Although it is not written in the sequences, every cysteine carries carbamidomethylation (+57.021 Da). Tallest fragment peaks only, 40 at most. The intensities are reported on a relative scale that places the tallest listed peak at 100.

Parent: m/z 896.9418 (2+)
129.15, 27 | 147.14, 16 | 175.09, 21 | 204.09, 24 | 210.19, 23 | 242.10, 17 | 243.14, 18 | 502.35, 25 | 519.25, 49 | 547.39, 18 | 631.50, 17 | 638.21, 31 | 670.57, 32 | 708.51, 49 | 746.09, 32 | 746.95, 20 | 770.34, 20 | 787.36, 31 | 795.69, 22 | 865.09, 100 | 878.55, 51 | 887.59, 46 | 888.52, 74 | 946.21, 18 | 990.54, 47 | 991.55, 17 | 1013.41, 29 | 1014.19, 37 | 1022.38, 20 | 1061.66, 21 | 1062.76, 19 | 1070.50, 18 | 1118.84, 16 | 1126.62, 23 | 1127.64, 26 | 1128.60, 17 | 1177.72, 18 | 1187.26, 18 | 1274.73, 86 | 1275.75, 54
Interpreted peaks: y1 = 175.09 | y4 = 547.39 | y10 = 1177.72 | y11 = 1274.73 | y11^2 = 638.21 | b2 = 243.14 | b4 = 519.25 | b13^2 = 746.09 | b4-NH3 = 502.35 | precursor-H2O^2 = 887.59 | y11+i = 1275.75
Peptide matches:
#1 NKEM(ox)PPEYAAVMIQR (confidence 90%)
PTMs: oxidation on M4; Formula: C77H125N21O24S2; Calculated monoisotopic mass: 1791.8648 Da; Error: +2.4 ppm; Explained intensity: 32%; Bonds covered: 6 of 14; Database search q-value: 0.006; Neutral mass: 1791.869 Da

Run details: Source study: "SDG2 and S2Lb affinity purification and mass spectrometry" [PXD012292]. The analysed material came from Arabidopsis thaliana. Affinity purification-mass spectrometry was used to identify proteins interacting with the Arabidopsis histone H3K4 methyltransferase SDG2 and the COMPASS-like subunit S2Lb. Immunoprecipitates from myc-SDG2 and S2Lb-GFP expressing seedlings were compared with wild-type seedling controls across biological replicates. The sample: material: seedlings; time: 10 days old. The enzyme used for digestion was trypsin. For these measurements the instrument was Orbitrap Fusion. Fragments were measured at unit resolution, so match them within 0.5 m/z.